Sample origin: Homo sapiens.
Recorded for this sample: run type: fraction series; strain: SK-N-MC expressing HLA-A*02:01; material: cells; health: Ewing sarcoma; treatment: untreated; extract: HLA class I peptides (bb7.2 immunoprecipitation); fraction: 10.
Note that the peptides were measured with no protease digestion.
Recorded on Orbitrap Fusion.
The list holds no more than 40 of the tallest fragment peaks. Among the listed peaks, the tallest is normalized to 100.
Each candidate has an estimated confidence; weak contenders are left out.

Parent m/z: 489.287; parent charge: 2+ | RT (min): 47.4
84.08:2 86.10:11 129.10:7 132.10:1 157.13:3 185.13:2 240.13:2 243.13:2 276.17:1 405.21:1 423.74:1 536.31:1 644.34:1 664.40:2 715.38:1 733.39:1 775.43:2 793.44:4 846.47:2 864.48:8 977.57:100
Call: LAEKFKEL (prob. 99%)
Modified residues: none; Elemental formula: C46H76N10O13; Backbone bonds with an ion: 5 of 7; Taxon: Homo sapiens; Measured neutral mass: 976.559 Da
Matched peaks:
977.57	precursor
86.10	imm(L/I)
864.48	y7
793.44	y6
157.13	a2
185.13	b2
84.08	imm(K-NH3)
775.43	y6-H2O
664.40	y5
243.13	y2-H2O
846.47	b7
536.31	y4
423.74	b7^2
405.21	internal-EKF
132.10	y1